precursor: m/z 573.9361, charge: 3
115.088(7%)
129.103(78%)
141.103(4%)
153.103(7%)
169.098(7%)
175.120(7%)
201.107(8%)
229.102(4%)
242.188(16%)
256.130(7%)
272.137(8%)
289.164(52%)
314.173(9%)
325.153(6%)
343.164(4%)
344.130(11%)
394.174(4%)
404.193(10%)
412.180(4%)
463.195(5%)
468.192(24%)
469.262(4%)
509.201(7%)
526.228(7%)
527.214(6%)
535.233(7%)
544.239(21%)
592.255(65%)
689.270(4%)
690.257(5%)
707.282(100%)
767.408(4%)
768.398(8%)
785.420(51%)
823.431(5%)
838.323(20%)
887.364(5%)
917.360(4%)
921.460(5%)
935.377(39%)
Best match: LKPASSSNPMDGMDNR
Certainty: 0.98
Competing matches: none in contention
Formula: C68H114N22O26S2; Error: +8.6 ppm; Share of listed intensity explained: 76%; Backbone bonds with an ion: 9 of 15; Protein's organism: Homo sapiens; Stretches of unproven order: L1-K2, P3-N8
Assigned peaks:
175.120: y1
289.164: y2
404.193: y3
535.233: y4
592.255: y5
707.282: y6
838.323: y7
935.377: y8
468.192: y8^2
242.188: b2
785.420: b8
272.137: y2-NH3
689.270: y6-H2O
690.257: y6-NH3
917.360: y8-H2O
767.408: b8-H2O
768.398: b8-NH3
141.103: internal-PA-CO
169.098: internal-PA
201.107: internal-PM-CO
229.102: internal-PM
256.130: internal-PAS
343.164: internal-PASS
344.130: internal-PMD
544.239: internal-PASSSN

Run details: The sample analysed here came from Homo sapiens. How were the ions fragmented? By HCD.